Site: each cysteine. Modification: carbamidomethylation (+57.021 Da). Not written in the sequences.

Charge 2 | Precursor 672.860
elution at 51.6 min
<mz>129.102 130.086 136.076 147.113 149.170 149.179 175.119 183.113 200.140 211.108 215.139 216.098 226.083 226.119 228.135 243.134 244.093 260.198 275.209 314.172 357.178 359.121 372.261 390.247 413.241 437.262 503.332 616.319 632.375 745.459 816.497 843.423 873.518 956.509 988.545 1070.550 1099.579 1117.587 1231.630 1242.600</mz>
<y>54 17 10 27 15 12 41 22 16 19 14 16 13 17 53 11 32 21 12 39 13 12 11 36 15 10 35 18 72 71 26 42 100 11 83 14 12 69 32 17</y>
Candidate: INEDGAIEISKR
ID confidence: almost certain, 99%
Close rivals: none close
Mods: none
Formula: C56H97N17O21
Share of listed intensity explained: 73%
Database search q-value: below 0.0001
Protein's organism: Fusobacterium nucleatum
Order taken from the database: S10-K11
Fragment assignments:
175.119: y1
390.247: y3
503.332: y4
632.375: y5
745.459: y6
816.497: y7
873.518: y8
437.262: y8++
988.545: y9
1117.587: y10
1231.630: y11
616.319: y11++
228.135: b2
357.178: b3
1099.579: y10-H2O
211.108: b2-NH3
200.140: a2
215.139: IE-CO internal
216.098: NE-CO internal
226.083: NE-H2O internal
243.134: IE internal
244.093: NE internal
314.172: AIE internal
359.121: NED internal

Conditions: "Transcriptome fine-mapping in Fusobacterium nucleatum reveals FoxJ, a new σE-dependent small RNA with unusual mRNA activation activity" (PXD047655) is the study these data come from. Organism(s): Fusobacterium nucleatum subsp. nucleatum ATCC 23726. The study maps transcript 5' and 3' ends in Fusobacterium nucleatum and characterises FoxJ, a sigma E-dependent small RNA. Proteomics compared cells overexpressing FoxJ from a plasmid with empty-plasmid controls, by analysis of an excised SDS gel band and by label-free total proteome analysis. Recorded for this sample: strain: ATCC 23726; material: cells; genome: NZ_CP028109.1. Proteolysis: trypsin. Fragmentation was carried out by HCD, with Orbitrap Fusion as the instrument.